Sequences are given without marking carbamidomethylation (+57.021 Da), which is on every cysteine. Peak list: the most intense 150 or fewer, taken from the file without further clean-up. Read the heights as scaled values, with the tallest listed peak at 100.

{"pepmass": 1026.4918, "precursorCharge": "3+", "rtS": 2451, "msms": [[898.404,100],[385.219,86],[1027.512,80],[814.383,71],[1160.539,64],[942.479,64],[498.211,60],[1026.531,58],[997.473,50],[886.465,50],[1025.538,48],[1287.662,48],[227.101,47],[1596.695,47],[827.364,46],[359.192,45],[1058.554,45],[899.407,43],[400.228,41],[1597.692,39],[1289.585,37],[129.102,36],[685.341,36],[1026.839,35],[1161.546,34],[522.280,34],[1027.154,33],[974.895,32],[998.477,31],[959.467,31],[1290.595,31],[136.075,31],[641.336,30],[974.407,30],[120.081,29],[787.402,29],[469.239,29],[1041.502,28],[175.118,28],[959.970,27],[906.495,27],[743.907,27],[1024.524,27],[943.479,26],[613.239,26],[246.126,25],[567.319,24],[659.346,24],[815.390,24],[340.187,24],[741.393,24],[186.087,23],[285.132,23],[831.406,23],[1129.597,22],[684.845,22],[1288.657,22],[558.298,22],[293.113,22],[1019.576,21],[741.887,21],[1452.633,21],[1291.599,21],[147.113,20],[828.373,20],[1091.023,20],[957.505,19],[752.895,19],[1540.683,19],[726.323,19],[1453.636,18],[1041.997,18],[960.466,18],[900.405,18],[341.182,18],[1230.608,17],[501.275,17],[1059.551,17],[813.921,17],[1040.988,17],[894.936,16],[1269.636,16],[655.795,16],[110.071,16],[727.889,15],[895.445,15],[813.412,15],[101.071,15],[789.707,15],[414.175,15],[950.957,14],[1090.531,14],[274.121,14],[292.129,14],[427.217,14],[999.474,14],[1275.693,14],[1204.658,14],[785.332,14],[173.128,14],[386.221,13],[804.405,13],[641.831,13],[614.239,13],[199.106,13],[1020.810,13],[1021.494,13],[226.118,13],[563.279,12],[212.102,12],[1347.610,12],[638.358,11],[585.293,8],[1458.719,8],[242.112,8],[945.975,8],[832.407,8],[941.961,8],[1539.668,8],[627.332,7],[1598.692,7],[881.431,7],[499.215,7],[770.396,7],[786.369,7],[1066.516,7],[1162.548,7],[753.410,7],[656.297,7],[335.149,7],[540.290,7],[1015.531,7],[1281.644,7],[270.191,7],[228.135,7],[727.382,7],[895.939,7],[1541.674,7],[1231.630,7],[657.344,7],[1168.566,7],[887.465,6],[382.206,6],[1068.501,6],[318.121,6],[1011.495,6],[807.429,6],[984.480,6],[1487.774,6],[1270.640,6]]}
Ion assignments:
175.118  y1 +R
335.149  y2 +C
498.211  y3 +Y
613.239  y4 +D
726.323  y5 +L
827.364  y6 +T
898.404  y7 +A
997.473  y8 +V
1160.539  y9 +Y
1289.585  y10 +E
1452.633  y11 +Y
1539.668  y12 +S
1596.695  y13 +G
1068.501  y18^2+
270.191  b2 +RL
385.219  b3 +D
522.280  b4 +H
685.341  b5 +Y
814.383  b6 +E
942.479  b7 +K
1168.566  b9 +PE
1281.644  b10 +L
641.336  b10^2+
684.845  b11^2+ +S
741.393  b12^2+ +L
813.412  b14^2+ +GS
894.936  b15^2+ +Y
959.467  b16^2+ +E
1040.988  b17^2+ +Y
1090.531  b18^2+ +V
318.121  y2-NH3
804.405  b14-H2O^2+
950.957  b16-NH3^2+
657.344  a5
1020.810  parent-NH3^3+
199.106  PE-CO internal
227.101  PE internal
293.113  YE internal
340.187  PEL internal
427.217  PELS internal
110.071  imm. H
136.075  imm. Y
386.221  b3 isotope
499.215  y3 isotope
614.239  y4 isotope
641.831  b10^2+ isotope
815.390  b6 isotope
828.373  y6 isotope
895.445  b15^2+ isotope
895.939  b15^2+ 2nd isotope
899.407  y7 isotope
900.405  y7 2nd isotope
943.479  b7 isotope
959.970  b16^2+ isotope
960.466  b16^2+ 2nd isotope
998.477  y8 isotope
999.474  y8 2nd isotope
1091.023  b18^2+ isotope
1161.546  y9 isotope
1162.548  y9 2nd isotope
1290.595  y10 isotope
1291.599  y10 2nd isotope
1453.636  y11 isotope
1597.692  y13 isotope
1598.692  y13 2nd isotope
Top hit: RLDHYEKPELSLGSYEYVATLDYCR [very strong, 99%]
Elemental formula: C137H205N35O44S
Precursor mass error: -2.1 ppm
Explained intensity: 51%
Backbone bonds with an ion: 22 of 24
Measured neutral mass: 3076.454 Da
Order taken from the database: R1-L2, P8-E9

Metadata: The sample comes from Homo sapiens. The method of fragmentation was HCD.